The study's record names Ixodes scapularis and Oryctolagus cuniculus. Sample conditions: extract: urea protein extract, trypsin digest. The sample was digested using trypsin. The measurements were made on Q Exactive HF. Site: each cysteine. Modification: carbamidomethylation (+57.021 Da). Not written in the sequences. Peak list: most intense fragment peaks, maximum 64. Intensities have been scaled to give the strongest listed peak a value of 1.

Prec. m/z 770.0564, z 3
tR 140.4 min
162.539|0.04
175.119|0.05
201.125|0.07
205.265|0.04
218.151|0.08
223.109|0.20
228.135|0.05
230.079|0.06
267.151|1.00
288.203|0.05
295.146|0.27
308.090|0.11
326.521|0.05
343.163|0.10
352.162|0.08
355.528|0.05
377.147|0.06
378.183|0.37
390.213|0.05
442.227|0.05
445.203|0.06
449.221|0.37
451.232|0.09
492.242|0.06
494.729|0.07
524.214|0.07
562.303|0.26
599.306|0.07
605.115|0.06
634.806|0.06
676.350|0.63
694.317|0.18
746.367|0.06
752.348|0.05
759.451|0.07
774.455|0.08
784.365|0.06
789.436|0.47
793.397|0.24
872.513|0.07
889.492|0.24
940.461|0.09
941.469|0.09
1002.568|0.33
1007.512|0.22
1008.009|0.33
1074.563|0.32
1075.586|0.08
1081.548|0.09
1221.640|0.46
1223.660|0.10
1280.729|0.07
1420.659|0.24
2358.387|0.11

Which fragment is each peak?
y2-NH3 201.125, y2 218.151, int. LN 228.135, int. ND 230.079, a2 267.151, b2 295.146, int. NDI 343.163, int. VDH 352.162, int. FND 377.147, y3 378.183, y4 449.221, int. VDHV 451.232, b8++ 494.729, b4 524.214, y5 562.303, y6 676.350, y7 789.436, y17-H2O++ 941.469, y18++ 1007.512, y18++ M+1 1008.009, y10 1074.563, y11 1221.640, b12 1420.659

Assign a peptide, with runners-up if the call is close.
#1 FFNDIVDHVFGEVLNLACAK	99%

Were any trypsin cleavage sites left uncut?
No missed cleavages.

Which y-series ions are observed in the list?
y2, y3, y4, y5, y6, y7, y10, y11 and y18.

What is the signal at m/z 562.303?
The peak at m/z 562.303 is the ion y5, which here means the last 5 residues (LACAK), charge 1+.

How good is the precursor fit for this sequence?
The calculated m/z equals 770.0525; accordingly, the error equals +5.0 ppm.